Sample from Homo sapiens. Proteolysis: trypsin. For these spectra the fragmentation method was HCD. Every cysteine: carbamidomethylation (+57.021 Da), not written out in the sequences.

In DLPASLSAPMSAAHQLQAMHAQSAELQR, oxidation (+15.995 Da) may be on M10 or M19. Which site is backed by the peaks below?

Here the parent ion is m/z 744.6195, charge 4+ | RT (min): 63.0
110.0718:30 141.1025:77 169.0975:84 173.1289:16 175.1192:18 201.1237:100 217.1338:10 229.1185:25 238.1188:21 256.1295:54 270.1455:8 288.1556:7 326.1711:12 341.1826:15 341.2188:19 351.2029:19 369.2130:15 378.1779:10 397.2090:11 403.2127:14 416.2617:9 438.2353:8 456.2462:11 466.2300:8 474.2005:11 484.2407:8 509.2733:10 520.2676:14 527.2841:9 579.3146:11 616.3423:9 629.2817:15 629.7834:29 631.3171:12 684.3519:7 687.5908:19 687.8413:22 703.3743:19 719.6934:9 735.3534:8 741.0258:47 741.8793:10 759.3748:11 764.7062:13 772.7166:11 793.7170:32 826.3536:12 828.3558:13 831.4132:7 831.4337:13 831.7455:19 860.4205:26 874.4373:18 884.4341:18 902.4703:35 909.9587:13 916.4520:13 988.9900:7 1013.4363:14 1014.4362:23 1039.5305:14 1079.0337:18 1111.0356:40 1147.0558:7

y(13)(2+) at 741.8793, y(15)(2+) at 874.4373 and y(16)(2+) at 909.9587 will fit M10 but will not fit M19. DLPASLSAPM(+15.99)SAAHQLQAMHAQSAELQR, modified at M10.

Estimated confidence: 0.99
Peak annotations:
| m/z | ion |
|---|---|
| 201.12 | a(2) |
| 169.10 | int PA |
| 141.10 | int PA-28 |
| 256.13 | int PAS |
| 741.03 | y(20)(3+) |
| 1111.04 | y(20)(2+) |
| 902.47 | y(8) |
| 793.72 | y(22)(3+) |
| 110.07 | immonium H |
| 860.42 | y(24)(3+) |
| 229.12 | b(2) |
| 687.84 | y(26)(4+) 13C |
| 238.12 | int PAS-18 |
| 703.37 | y(6) |
| 687.59 | y(26)(4+) |
| 831.75 | y(23)(3+) 13C |
| 874.44 | y(15)(2+) |
| 1079.03 | y(20)-64(2+) |
| 175.12 | y(1) |
| 369.21 | a(4) |
| 520.27 | y(9)(2+) |
| 1039.53 | y(9) |
| 909.96 | y(16)(2+) |
| 916.45 | y(26)(3+) |
| 831.43 | y(7) |
| 764.71 | y(21)(3+) |
| 326.17 | b(3) |
| 474.20 | int PM(+15.99)SAA |
| 579.31 | b(6)-18 |
| 397.21 | b(4) |
| 456.25 | a(5) |
| 741.88 | y(13)(2+) |
| 416.26 | y(3) |
| 616.34 | y(5) |
| 527.28 | int PASLSA |
| 270.15 | int SLS-18 |
| 484.24 | b(5) |
| 466.23 | b(5)-18 |
| 831.41 | y(23)(3+) |
| 684.35 | b(7) |
| 988.99 | y(18)(2+) |
| 288.16 | int SLS |